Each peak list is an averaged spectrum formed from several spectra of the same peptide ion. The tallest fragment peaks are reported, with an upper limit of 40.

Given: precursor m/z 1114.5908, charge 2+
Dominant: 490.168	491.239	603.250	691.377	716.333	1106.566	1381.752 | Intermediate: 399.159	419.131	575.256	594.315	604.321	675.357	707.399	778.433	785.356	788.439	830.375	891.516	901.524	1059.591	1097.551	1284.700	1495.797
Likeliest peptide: QFC[Carbamidomethyl]AIINPPQSAILAIGSAEK 0.99
Mods: carbamidomethylation on C3
Formula: C99H162N26O30S
Explained intensity: 82%
Stretches of unproven order: Q1-I6, P9-Q10, S11-A12, G17-K21
Fragment assignments:
419.131 → b3-NH3
490.168 → b4-NH3
491.239 → y5
594.315 → int. PPQSAI
603.250 → b5-NH3
604.321 → y6
675.357 → y7
691.377 → y14++
716.333 → b6-NH3
788.439 → y8
830.375 → b7-NH3
901.524 → y9
1059.591 → y11
1284.700 → y13
1381.752 → y14
1495.797 → y15

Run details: The material is from Zea mays. Note that fragmentation was by CID.